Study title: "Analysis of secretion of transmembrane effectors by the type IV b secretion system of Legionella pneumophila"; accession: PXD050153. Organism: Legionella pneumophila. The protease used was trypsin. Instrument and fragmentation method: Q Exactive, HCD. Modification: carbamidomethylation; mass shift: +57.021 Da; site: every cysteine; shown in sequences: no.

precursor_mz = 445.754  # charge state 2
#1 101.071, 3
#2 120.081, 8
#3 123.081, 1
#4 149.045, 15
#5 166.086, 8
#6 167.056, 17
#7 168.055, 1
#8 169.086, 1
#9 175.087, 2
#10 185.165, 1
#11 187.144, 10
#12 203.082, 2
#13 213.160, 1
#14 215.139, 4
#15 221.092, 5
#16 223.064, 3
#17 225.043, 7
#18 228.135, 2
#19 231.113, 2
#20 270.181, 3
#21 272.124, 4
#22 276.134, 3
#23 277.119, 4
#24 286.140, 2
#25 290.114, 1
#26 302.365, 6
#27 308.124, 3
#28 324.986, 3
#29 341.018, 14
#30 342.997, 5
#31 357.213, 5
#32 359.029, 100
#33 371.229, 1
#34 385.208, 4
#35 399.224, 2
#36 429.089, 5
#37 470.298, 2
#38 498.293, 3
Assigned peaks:
y1 +F 166.09
b3 +VGD 272.12
b4 +I 385.21
b5 +I 498.29
y2-18 276.13
y2-17 277.12
a4 357.21
a5 470.30
immonium Q 101.07
immonium F 120.08
Peptide call: VGDIIVQF
How sure: 0.70